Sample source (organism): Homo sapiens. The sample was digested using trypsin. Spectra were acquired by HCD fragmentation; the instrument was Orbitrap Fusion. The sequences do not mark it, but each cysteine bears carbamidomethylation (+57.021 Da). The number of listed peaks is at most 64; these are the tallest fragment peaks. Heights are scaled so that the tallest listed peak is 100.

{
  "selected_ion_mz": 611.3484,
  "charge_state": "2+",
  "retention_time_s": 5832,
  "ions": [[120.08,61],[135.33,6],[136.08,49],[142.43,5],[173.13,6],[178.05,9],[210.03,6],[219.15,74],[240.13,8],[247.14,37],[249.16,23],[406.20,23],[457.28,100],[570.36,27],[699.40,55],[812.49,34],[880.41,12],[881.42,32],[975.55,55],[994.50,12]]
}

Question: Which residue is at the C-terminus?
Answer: Lysine, i.e. K.

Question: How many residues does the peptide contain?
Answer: 11 residues in total.

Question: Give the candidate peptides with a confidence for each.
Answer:
#1 FVYLELPAAAK (0.99)

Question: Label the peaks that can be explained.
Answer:
457.28	y5
219.15	a2
120.08	immonium F
975.55	y9
699.40	y7
136.08	immonium Y
247.14	b2
812.49	y8
570.36	y6
406.20	internal-YLE
240.13	internal-PAA

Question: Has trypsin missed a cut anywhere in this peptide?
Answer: None were missed.